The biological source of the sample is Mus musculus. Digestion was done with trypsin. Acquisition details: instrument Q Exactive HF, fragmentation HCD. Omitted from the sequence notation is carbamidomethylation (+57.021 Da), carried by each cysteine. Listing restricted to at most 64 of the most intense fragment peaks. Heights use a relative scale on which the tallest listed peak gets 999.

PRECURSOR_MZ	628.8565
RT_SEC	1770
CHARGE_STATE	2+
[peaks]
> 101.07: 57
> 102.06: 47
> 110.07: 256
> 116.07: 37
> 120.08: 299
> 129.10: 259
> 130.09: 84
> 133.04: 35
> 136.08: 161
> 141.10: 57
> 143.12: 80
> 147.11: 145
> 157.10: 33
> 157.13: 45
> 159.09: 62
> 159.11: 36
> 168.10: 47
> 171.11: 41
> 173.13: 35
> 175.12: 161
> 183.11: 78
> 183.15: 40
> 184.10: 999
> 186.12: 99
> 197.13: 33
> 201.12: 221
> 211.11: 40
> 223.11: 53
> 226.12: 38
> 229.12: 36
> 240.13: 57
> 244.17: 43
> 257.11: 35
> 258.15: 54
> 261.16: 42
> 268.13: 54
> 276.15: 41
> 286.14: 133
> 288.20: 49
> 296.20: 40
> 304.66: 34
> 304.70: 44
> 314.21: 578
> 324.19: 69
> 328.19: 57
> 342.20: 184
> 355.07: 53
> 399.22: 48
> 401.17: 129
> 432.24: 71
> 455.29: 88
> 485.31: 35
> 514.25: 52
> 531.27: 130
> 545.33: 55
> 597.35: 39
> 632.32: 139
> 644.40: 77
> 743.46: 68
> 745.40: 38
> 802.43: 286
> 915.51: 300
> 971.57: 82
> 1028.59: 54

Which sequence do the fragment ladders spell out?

Charge 2+ and m/z 628.8565 put the neutral mass of the precursor at 1255.698 Da.

y-ion series, C-terminus onward, starting at 19.018 (water plus a proton):
y1 147.11: +128.09 = K
y2 276.15: +129.04 = E
y? 432.24: +156.09 = possibly R, or G + V
y? 545.33: +113.09 = L/I
y? 644.40: +99.07 = V
y? 743.46: +99.06 = V
y? 971.57: +228.11 = possibly D + L/I, or E + V, or M + P
From the final y ion to the full peptide (MH+): 285.14 = possibly E + R, or V + W

b ions: N-terminus first, starting mass one proton (1.007):
b2 286.14: +285.13 = possibly E + R, or V + W
b3 401.17: +115.03 = D
b4 514.25: +113.08 = L/I

Together the steps give <285.13>DLVVL<156.09>EK, with each open stretch written as its mass. L is written for L/I.

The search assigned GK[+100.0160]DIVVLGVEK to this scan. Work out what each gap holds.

285.13 Da is GK[+100.0160], whose residues add up to 285.132.
156.09 Da is GV, whose residues add up to 156.090.
The whole peptide comes to 1255.702 Da, against 1255.698 measured.

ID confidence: 0.99
Annotated peaks: 129.10 = y1-H2O | 147.11 = y1 | 286.14 = b2 | 401.17 = b3 | 130.09 = y1-NH3 | 971.57 = y9 | 644.40 = y6 | 432.24 = y4 | 743.46 = y7 | 545.33 = y5 | 268.13 = b2-H2O | 258.15 = a2 | 514.25 = b4 | 102.06 = imm E | 276.15 = y2